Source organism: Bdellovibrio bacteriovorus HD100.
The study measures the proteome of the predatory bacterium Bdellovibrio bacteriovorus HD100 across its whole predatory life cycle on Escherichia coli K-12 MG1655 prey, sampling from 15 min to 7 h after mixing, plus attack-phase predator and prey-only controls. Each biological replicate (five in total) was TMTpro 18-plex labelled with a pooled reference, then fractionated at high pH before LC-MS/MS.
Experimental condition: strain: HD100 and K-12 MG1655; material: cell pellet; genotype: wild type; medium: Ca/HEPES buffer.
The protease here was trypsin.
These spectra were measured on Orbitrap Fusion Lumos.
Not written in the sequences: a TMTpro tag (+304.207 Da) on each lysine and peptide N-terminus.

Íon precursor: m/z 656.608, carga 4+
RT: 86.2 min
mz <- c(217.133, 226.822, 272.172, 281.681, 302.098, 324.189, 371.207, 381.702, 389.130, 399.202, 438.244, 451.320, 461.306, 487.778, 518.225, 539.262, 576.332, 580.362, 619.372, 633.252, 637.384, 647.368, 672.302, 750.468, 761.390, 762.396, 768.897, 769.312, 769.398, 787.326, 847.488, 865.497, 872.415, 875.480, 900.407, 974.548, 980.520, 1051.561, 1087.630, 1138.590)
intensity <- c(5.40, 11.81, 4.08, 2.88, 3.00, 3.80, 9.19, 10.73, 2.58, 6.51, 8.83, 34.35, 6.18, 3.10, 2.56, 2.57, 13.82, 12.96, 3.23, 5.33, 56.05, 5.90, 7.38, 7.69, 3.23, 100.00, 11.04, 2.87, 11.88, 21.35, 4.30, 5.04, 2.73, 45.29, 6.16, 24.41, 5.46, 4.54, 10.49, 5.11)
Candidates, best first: {"GVDADIVLPGPFSADDIGEK": "confident, 99%"}
Molecular formula: C105[13C]14H189N23[15N]4O38
Intensity explained: 79%
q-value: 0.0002
Protein match: Tail-specific protease (prc, Q6MP94)
Protein positions: 518-537
Precursor neutral mass: 2622.403 Da
Order taken from the database: G1-V2, P9-F12
Annotation: 451.320 y1, 580.362 y2, 637.384 y3, 750.468 y4, 865.497 y5, 980.520 y6, 1051.561 y7, 1138.590 y8, 768.897 y12^2+, 461.306 b2, 576.332 b3, 647.368 b4, 762.396 b5, 875.480 b6, 974.548 b7, 1087.630 b8, 281.681 y2-H2O^2+, 619.372 y3-H2O, 847.488 y5-H2O, 302.098 internal-DAD, 389.130 internal-SADD, 399.202 internal-PGPF, 518.225 internal-PFSAD, 633.252 internal-PFSADD, 769.398 y12^2+ 13C